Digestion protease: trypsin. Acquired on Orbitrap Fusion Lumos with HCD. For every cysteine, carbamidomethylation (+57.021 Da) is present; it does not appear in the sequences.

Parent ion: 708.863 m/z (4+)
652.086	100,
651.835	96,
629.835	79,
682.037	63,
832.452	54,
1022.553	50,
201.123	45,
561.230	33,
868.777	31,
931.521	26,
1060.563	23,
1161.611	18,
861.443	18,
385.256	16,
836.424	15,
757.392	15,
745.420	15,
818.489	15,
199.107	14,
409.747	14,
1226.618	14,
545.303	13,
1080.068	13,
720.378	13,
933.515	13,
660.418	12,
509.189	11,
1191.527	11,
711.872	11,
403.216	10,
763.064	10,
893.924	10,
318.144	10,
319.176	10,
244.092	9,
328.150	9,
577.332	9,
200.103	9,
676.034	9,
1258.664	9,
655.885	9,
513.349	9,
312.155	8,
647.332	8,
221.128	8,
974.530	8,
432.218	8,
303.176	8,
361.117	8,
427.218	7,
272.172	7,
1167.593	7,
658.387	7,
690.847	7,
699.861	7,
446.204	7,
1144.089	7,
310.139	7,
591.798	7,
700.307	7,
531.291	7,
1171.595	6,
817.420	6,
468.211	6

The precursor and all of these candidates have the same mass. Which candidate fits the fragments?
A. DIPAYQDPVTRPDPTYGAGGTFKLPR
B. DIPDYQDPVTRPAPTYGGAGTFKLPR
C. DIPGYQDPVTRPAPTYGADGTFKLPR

The answer is C.

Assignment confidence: almost certain, 99%
Fragment ions: 652.086 [y24^4+ iso1] | 651.835 [y24^4+] | 682.037 [y19^3+] | 1022.553 [y19^2+] | 201.123 [a2] | 561.230 [internal-PGYQD] | 868.777 [y24^3+] | 385.256 [y3] | 836.424 [y23^3+] | 818.489 [y7] | 409.747 [y7^2+] | 1080.068 [y20^2+] | 720.378 [y20^3+] | 933.515 [y8] | 660.418 [y5] | 711.872 [y13^2+] | 763.064 [y21^3+] | 318.144 [internal-PGY] | 244.092 [internal-GAD] | 513.349 [y4] | 312.155 [internal-DPV] | 272.172 [y2] | 446.204 [internal-PGYQ] | 1144.089 [y21^2+] | 531.291 [y10^2+] | 817.420 [y22^3+]
Probable second peptide in the scan: ASPTEVSSILEQR, 2+, precursor 708.87. Ions: 303.176 [y2] | 432.218 [y3] | 545.303 [y4] | 658.387 [y5] | 745.420 [y6] | 832.452 [y7] | 931.521 [y8] | 1060.563 [y9] | 1161.611 [y10] | 1258.664 [y11]